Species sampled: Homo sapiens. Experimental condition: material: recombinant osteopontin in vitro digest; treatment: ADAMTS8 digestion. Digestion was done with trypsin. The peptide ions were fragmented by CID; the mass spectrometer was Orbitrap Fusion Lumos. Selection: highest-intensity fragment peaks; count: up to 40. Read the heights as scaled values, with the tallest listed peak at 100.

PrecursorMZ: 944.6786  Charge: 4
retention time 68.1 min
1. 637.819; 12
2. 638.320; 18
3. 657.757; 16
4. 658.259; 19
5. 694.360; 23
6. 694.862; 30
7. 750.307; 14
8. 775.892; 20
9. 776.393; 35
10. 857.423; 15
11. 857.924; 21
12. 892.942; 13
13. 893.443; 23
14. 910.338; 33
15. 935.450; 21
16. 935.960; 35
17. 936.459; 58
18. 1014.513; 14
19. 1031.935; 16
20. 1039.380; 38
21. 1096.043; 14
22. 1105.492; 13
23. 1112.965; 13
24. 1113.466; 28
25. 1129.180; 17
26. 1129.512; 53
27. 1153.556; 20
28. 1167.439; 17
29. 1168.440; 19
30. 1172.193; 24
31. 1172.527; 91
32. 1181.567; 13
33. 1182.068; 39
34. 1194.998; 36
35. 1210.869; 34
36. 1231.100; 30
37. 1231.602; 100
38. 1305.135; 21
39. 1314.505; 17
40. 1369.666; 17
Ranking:
1. RHPYFYAPELLYYANKYN[Deamidated]GVFQEC[Carbamidomethyl]C[Carbamidomethyl]QAEDK as its M+1 isotope (confidence 60%)
2. RHPYFYAPELLYYAN[Deamidated]KYN[Deamidated]GVFQEC[Carbamidomethyl]C[Carbamidomethyl]QAEDK (confidence 30%)
From protein: Albumin (ALB, P02769)
Location: 168-197
Taxon: Bos taurus
Ion assignments, assuming the first:
750.31 y6
910.34 y7 +C[Carbamidomethyl]
1039.38 y8 +E
1167.44 y9 +Q
1314.51 y10 +F
657.76 y10++
1112.97 y18++
935.45 b7
637.82 b10++ +PEL
694.36 b11++ +L
775.89 b12++ +Y
857.42 b13++ +Y
892.94 b14++ +A
1181.57 b19++
1231.10 b20++ +V
638.32 b10++ iso1
658.26 y10++ iso1
694.86 b11++ iso1
776.39 b12++ iso1
857.92 b13++ iso1
893.44 b14++ iso1
936.46 b7 iso1
1113.47 y18++ iso1
1168.44 y9 iso1
1182.07 b19++ iso1
1231.60 b20++ iso1